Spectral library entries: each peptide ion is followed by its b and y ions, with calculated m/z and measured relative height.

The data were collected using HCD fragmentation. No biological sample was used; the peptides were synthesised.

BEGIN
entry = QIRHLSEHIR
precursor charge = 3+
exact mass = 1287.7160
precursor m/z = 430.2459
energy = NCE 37
Peak,M/Z,Height,Annotation
1,175.119,919,y1
2,213.135,260,y3++
3,268.159,60,b4++
4,288.203,380,y2
5,321.172,100,y5++
6,377.714,20,y6++
7,398.251,400,b3
8,425.262,659,y3
9,446.243,60,y7++
10,501.267,100,b8++
11,524.294,120,y8++
12,535.310,460,b4
13,554.305,360,y4
14,580.836,140,y9++
15,641.337,999,y5
16,754.421,200,y6
17,864.469,40,b7
18,891.480,60,y7
END

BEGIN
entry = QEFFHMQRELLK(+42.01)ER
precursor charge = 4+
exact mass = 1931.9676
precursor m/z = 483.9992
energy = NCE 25
Peak,M/Z,Height,Annotation
1,175.119,50,y1
2,237.637,30,y3++
3,258.108,10,b2
4,304.162,140,y2
5,345.156,20,b5++
6,415.564,10,y9+++
7,461.250,390,y10+++
8,474.267,270,y3
9,493.293,40,y7++
10,510.273,619,y11+++
11,557.322,200,y8++
12,559.296,999,y12+++
13,587.351,50,y4
14,602.310,160,y13+++
15,622.843,490,y9++
16,691.372,200,y10++
17,730.361,120,b11++
18,764.906,40,y11++
END

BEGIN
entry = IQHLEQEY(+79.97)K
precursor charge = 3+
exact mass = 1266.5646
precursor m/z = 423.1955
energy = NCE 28
Peak,M/Z,Height,Annotation
1,147.113,310,y1
2,242.150,80,b2
3,311.171,100,b5++
4,379.209,769,b3
5,390.142,999,y2
6,492.293,110,b4
7,513.718,330,y7++
8,519.185,470,y3
9,577.748,110,y8++
10,621.336,170,b5
11,647.244,130,y4
12,776.286,260,y5
13,889.370,480,y6
END

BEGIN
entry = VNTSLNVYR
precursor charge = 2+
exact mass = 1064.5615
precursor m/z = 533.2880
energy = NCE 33
Peak,M/Z,Height,Annotation
1,175.119,240,y1
2,214.119,330,b2
3,315.166,90,b3
4,338.182,180,y2
5,437.251,120,y3
6,551.294,440,y4
7,664.378,420,y5
8,751.410,679,y6
9,852.457,999,y7
10,891.457,50,b8
11,966.500,350,y8
END

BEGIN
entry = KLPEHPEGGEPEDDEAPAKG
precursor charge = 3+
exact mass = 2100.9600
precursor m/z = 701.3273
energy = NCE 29
Peak,M/Z,Height,Annotation
1,204.134,233,y2
2,242.186,250,b2
3,275.171,50,y3
4,372.224,616,y4
5,416.222,100,b7++
6,443.261,200,y5
7,444.732,33,b8++
8,468.282,33,b4
9,473.243,50,b9++
10,514.730,816,y10++
11,537.764,316,b10++
12,572.304,117,y6
13,586.291,50,b11++
14,605.341,333,b5
15,650.812,50,b12++
16,687.331,117,y7
17,708.326,50,b13++
18,749.321,300,y15++
19,765.839,83,b14++
20,802.358,166,y8
21,817.850,133,y16++
22,830.360,83,b15++
23,831.436,17,b7
24,865.879,133,b16++
25,914.405,17,b17++
26,930.898,999,y18++
27,931.400,932,y9
28,945.479,17,b9
29,949.924,33,b18++
30,987.440,200,y19++
31,1028.453,383,y10
32,1074.521,300,b10
33,1271.539,67,y13
34,1497.634,33,y15
END

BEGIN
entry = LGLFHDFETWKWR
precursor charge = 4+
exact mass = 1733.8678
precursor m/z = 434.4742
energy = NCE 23
Peak,M/Z,Height,Annotation
1,171.113,20,b2
2,361.198,20,y2
3,388.714,20,y5++
4,435.544,40,y9+++
5,484.567,80,y10+++
6,489.293,20,y3
7,522.261,120,y11+++
8,526.769,20,y7++
9,541.269,999,y12+++
10,584.283,40,y8++
11,652.812,60,y9++
12,726.346,40,y10++
END

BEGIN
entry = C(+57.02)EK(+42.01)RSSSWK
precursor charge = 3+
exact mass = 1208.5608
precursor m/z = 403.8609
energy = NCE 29
Peak,M/Z,Height,Annotation
1,147.113,529,y1
2,290.081,90,b2
3,308.647,60,b4++
4,333.192,200,y2
5,352.163,20,b5++
6,375.698,380,y6++
7,420.224,180,y3
8,460.186,20,b3
9,460.751,999,y7++
10,507.256,180,y4
11,525.272,739,y8++
12,532.235,60,b8++
13,594.288,130,y5
14,790.351,30,b6
15,877.383,180,b7
END

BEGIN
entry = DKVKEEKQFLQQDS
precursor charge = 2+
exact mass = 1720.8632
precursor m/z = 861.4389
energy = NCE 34
Peak,M/Z,Height,Annotation
1,106.050,220,y1
2,221.077,340,y2
3,244.129,999,b2
4,343.198,959,b3
5,349.135,360,y3
6,471.293,130,b4
7,477.194,200,y4
8,493.269,120,b8++
9,566.803,130,b9++
10,600.335,210,b5
11,623.346,250,b10++
12,687.375,250,b11++
13,729.378,250,b6
14,751.404,100,b12++
15,803.925,90,y13++
16,808.918,180,b13++
17,857.473,210,b7
18,985.531,240,b8
19,993.500,140,y8
20,1132.600,240,b9
21,1245.684,220,b10
22,1251.585,80,y10
23,1373.742,110,b11
24,1379.680,130,y11
END

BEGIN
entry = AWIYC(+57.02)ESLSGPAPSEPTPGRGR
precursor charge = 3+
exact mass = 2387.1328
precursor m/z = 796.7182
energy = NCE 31
Peak,M/Z,Height,Annotation
1,175.119,90,y1
2,232.140,30,y2
3,258.124,949,b2
4,271.662,20,y5++
5,370.712,50,y7++
6,371.208,190,b3
7,527.275,130,y10++
8,534.271,20,b4
9,542.316,30,y5
10,611.320,120,y12++
11,639.831,280,y13++
12,683.347,390,y14++
13,739.889,130,y15++
14,740.416,160,y7
15,783.405,340,y16++
16,847.926,300,y17++
17,869.459,20,y8
18,927.942,599,y18++
19,1009.473,999,y19++
20,1053.544,30,y10
21,1066.016,599,y20++
22,1365.687,20,y14
END

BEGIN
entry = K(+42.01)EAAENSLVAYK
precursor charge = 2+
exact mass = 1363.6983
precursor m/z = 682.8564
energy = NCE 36
Peak,M/Z,Height,Annotation
1,147.113,500,y1
2,300.155,999,b2
3,310.176,599,y2
4,343.161,20,b6++
5,371.193,869,b3
6,381.213,839,y3
7,386.677,30,b7++
8,442.230,110,b4
9,443.219,10,b8++
10,480.282,529,y4
11,571.272,50,b5
12,593.366,140,y5
13,680.398,160,y6
14,772.347,90,b7
15,794.441,200,y7
16,885.431,50,b8
17,923.483,200,y8
18,994.520,250,y9
19,1065.557,500,y10
20,1194.600,160,y11
END